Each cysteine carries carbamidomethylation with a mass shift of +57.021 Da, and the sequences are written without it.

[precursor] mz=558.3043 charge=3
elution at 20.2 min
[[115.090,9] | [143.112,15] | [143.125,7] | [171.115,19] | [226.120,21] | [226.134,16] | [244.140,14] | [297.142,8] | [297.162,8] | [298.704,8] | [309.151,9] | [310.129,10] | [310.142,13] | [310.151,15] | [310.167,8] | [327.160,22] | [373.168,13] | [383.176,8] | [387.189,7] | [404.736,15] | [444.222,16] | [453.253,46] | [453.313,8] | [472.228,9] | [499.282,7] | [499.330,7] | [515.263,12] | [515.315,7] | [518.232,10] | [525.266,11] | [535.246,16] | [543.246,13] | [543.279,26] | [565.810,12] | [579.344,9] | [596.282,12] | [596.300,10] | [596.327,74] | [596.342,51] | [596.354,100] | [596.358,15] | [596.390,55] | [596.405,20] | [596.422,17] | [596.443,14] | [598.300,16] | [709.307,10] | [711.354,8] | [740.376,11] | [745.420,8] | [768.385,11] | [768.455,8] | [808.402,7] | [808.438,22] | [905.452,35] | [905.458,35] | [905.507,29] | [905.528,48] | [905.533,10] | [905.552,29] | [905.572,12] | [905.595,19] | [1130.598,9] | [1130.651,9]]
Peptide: AVESGVPQPPDPPVQR, 99%
Mods: none
Formula: C73H117N21O24
Explained intensity: 32%
Bonds covered: 9 of 15
Measured neutral mass: 1671.891 Da
Residues whose order the peaks leave open: A1-V2, E3-S4, P7-Q8, P13-R16
Interpreted peaks: y5 at 596.354, y8^2+ at 453.253, y8 at 905.507, b6 at 543.279, y7 at 808.438, b2 at 171.115, b5 at 444.222, internal-PQPPD at 535.246, internal-PPD at 310.142, internal-VESG at 373.168, y10^2+ at 565.810, b6-H2O at 525.266, b8 at 768.385, y10 at 1130.598, y5-NH3 at 579.344, y6 at 711.354, b4 at 387.189, y4 at 499.282

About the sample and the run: Sample conditions: run type: fraction series; organism: Homo sapiens; strain: HEK293T; material: cells; extract: TrypN digest, SCX salt gradient fractionation; fraction: SCX fraction 16. The proteins underwent trypsin digestion. The measurements were made on Orbitrap Fusion Lumos.